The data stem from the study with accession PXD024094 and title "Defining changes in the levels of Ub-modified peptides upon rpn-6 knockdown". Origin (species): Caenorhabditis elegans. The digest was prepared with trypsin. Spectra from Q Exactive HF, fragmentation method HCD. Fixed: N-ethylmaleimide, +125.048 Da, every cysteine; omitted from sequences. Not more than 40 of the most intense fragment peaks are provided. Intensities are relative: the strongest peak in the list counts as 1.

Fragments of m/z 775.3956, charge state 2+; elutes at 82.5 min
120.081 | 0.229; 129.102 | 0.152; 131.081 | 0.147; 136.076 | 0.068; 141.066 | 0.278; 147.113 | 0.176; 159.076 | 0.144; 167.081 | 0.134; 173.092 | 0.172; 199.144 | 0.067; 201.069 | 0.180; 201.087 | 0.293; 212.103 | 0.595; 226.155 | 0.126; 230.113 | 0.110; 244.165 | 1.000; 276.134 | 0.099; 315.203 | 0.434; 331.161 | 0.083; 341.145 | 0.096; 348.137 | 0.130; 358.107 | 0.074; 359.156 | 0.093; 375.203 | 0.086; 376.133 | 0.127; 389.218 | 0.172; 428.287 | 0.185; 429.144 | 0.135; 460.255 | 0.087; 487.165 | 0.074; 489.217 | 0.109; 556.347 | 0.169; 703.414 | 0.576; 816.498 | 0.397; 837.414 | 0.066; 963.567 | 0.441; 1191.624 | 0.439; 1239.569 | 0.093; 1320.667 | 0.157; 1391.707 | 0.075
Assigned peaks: immonium F 120.081, y1-H2O 129.102, a2 131.081, b2-H2O 141.066, y1 147.113, b2 159.076, internal TA 173.092, internal AE 201.087, b3-H2O 212.103, y2-H2O 226.155, b3 230.113, y2 244.165, internal FQ 276.134, y3 315.203, a4 331.161, b4-H2O 341.145, internal CF-CO 348.137, internal EC 358.107, b4 359.156, internal CF 376.133, internal LFQ 389.218, y4 428.287, internal AEC 429.144, internal FQLA 460.255, internal CFL 489.217, y5 556.347, y6 703.414, y7 816.498, y8 963.567, y9 1191.624, y10 1320.667, y11 1391.707
Putative peptide: GTAECFLFQLAPK [fairly high]
Mods: only the fixed ones
Cleavages seen: 11 of 12
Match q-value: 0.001
Protein's organism: Caenorhabditis elegans
Stretches of unproven order: G1-T2